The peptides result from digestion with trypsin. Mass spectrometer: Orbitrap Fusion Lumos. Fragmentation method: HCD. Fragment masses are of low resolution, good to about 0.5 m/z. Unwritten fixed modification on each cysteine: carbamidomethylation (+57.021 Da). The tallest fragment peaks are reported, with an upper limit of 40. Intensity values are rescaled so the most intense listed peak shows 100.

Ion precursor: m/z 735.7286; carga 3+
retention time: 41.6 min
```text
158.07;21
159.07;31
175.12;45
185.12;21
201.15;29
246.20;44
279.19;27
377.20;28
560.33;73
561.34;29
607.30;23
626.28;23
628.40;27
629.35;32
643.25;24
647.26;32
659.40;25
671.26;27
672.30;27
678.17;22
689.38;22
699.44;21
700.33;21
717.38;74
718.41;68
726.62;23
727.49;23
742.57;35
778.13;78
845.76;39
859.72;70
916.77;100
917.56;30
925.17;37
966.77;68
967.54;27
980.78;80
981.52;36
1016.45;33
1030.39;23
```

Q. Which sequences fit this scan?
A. SRGTILVGEGLRDEAYNQVK (confident)

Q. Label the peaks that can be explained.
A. 246.20 [y2], 628.40 [b6], 647.26 [y11 2+], 678.17 [b13 2+], 699.44 [a7], 727.49 [b7], 742.57 [b14 2+], 778.13 [b15 2+], 845.76 [y15 2+], 859.72 [b16 2+], 916.77 [b17 2+], 966.77 [y8], 980.78 [b18 2+], 981.52 [y18 2+], 1030.39 [b19 2+]

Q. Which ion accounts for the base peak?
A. Ion b17 2+ is the peak at m/z 916.77: the first 17 residues (SRGTILVGEGLRDEAYN), charge 2+.

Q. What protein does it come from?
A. Rhodanese domain-containing protein (Tb05.28F8.480, Q57W37), residues 407 to 426.